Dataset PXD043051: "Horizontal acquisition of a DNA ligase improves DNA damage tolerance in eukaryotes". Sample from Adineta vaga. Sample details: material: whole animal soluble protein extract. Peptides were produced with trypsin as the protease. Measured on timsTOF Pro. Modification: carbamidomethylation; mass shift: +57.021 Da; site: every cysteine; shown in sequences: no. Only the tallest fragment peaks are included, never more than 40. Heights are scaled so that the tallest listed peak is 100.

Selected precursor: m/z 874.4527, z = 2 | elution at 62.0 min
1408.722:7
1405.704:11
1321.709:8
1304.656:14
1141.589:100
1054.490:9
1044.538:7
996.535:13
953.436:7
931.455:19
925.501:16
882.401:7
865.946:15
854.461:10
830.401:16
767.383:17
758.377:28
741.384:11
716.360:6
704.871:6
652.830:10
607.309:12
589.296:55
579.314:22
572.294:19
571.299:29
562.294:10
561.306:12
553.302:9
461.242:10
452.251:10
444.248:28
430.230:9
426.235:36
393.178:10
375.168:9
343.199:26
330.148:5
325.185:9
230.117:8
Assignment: TIQTYPLTNYTFGTK
Confidence: 0.99
Mods: none
Formula: C81H122N18O25
Calculated mass: 1746.8829 Da
Precursor error: +4.6 ppm
Bond coverage: 10 of 14
Observed mass: 1746.891 Da
Order not shown by the fragments: T1-I2, F12-K15
Fragment annotation: 1141.589 y10; 589.296 b5-H2O; 426.235 b4-H2O; 571.299 y10 2+; 444.248 b4; 758.377 y13-H2O 2+; 343.199 b3; 579.314 a5; 931.455 y8; 767.383 y13 2+; 830.401 y7; 1304.656 y11; 607.309 b5; 1405.704 y12; 393.178 int QTY; 452.251 y4; 562.294 y10-H2O 2+; 652.830 y11 2+; 553.302 y5; 375.168 int QTY-H2O; 325.185 b3-H2O; 1044.538 y9; 716.360 y6